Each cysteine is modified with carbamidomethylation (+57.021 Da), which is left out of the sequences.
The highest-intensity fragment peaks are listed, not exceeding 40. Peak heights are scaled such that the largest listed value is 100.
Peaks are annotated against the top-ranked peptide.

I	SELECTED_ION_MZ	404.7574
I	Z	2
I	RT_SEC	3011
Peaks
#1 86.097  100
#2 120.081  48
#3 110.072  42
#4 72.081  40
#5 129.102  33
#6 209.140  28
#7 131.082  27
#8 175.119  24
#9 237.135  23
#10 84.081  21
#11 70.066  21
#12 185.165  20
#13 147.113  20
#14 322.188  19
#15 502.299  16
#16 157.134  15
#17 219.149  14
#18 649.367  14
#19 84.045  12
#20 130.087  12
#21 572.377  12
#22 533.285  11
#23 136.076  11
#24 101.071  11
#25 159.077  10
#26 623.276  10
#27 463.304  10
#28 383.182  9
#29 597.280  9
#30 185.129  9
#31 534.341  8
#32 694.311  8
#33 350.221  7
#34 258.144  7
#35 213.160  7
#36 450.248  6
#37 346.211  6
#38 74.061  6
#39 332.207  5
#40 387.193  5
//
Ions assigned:
  86.10 imm(L/I)
  110.07 imm(H)
  72.08 imm(V)
  129.10 y1-H2O
  209.14 a2
  237.14 b2
  84.08 imm(K-NH3)
  185.17 internal VI-CO
  147.11 y1
  157.13 internal LA-CO
  84.05 imm(Q-NH3)
  130.09 y1-NH3
  572.38 y5
  101.07 imm(Q)
  463.30 b4
  185.13 internal LA
  534.34 b5
  350.22 b3
  258.14 y2-NH3
  213.16 internal VI
  346.21 y3
  332.21 b3-H2O
Proposed sequence: HVILAQK (fairly high)
Elemental formula: C37H65N11O9
From protein: Mini-chromosome maintenance complex-binding protein (MCMBP, Q9BTE3)
Protein's organism: Homo sapiens
Neutral mass: 807.500 Da

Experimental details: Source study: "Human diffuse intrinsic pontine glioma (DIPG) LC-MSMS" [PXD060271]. The sample was obtained from Homo sapiens. Experimental condition: material: cells; extract: anti-Flag immunoprecipitation. Enzymatic digestion was performed using trypsin. The spectra come from Q Exactive HF, and fragmentation was by HCD.